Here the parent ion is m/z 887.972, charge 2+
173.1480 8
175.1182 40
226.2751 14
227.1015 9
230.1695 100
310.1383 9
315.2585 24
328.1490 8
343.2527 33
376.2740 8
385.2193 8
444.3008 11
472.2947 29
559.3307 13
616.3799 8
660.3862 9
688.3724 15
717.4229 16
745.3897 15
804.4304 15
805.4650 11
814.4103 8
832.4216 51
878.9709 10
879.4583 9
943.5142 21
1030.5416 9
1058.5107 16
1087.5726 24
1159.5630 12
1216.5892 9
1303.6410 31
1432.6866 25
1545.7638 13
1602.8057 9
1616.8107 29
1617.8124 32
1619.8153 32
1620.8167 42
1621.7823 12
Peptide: (+229.16)-LESEGSPETLTNLR
Confidence in the match: 99%
Other contenders: -
Modifications: a TMT 6/10/11-plex tag on the N-terminus | Theoretical neutral mass: 1773.9311 Da | Matched intensity: 71% | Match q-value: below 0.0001 | Protein match: Very-long-chain (3R)-3-hydroxyacyl-CoA dehydratase 3 (HACD3, Q9P035) | Position in protein: 133-146 | Taxon: Homo sapiens | Neutral mass: 1773.929 Da
Matched peaks: 175.1182 is y_1 | 227.1015 is internal PE | 230.1695 is cleaved tag | 310.1383 is internal PET-H2O | 315.2585 is a_1 | 328.1490 is internal PET | 343.2527 is b_1 | 385.2193 is y_3-NH3 | 444.3008 is a_2 | 472.2947 is b_2 | 559.3307 is b_3 | 616.3799 is y_5 | 688.3724 is b_4 | 717.4229 is y_6 | 745.3897 is b_5 | 804.4304 is a_6 | 814.4103 is b_6-H2O | 832.4216 is b_6 | 878.9709 is precursor-H2O^2 | 879.4583 is precursor-NH3^2 | 943.5142 is y_8 | 1030.5416 is y_9 | 1058.5107 is b_8 | 1087.5726 is y_10 | 1159.5630 is b_9 | 1303.6410 is y_12 | 1432.6866 is y_13

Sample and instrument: The sample comes from Homo sapiens. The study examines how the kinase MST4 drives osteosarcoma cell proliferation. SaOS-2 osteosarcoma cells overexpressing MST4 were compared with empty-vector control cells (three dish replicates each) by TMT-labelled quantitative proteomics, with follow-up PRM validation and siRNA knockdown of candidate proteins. Experimental condition: strain: SaOS-2; material: osteosarcoma cells; tmt mix: MST4 overexpression and empty vector control, three replicates each. The digesting enzyme was trypsin. Measured on Orbitrap Fusion (HCD).